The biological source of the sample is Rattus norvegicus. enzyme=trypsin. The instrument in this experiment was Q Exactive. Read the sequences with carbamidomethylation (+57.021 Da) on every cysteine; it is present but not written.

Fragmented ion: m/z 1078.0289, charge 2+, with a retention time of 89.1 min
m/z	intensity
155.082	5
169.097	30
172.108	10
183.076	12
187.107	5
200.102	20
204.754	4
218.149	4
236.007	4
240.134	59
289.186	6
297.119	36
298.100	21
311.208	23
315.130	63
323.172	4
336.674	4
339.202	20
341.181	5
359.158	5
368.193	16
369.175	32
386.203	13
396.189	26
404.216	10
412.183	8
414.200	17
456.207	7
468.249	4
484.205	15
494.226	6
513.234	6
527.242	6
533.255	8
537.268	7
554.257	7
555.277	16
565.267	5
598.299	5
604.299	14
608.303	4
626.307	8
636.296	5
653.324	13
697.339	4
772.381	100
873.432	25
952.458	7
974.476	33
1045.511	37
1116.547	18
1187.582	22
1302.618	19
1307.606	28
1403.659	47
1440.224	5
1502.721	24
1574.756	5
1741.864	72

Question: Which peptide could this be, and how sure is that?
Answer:
  QADVPAAVTDAAATTPAAEDAAK (almost certain)

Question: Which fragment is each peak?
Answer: 169.10 is internal PA | 172.11 is a2 | 183.08 is b2-17 | 200.10 is b2 | 218.15 is y2 | 240.13 is internal PAA | 289.19 is y3 | 297.12 is b3-18 | 298.10 is b3-17 | 315.13 is b3 | 339.20 is internal VPAA | 341.18 is internal TPAA | 359.16 is internal TDAA | 369.18 is internal PAAE | 386.20 is y4-18 | 396.19 is b4-18 | 404.22 is y4 | 414.20 is b4 | 484.21 is internal PAAED | 494.23 is b5-17 | 533.26 is y5 | 555.28 is internal PAAVTD | 565.27 is b6-17 | 604.30 is y6 | 636.30 is b7-17 | 653.32 is b7 | 772.38 is y8 | 873.43 is y9 | 974.48 is y10 | 1045.51 is y11 | 1116.55 is y12 | 1187.58 is y13 | 1302.62 is y14 | 1403.66 is y15 | 1502.72 is y16 | 1741.86 is y19

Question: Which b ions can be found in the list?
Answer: b2, b3, b4 and b7.

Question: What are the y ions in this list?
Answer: y2, y3, y4, y5, y6, y8, y9, y10, y11, y12, y13, y14, y15, y16 and y19.

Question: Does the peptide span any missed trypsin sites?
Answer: No, none.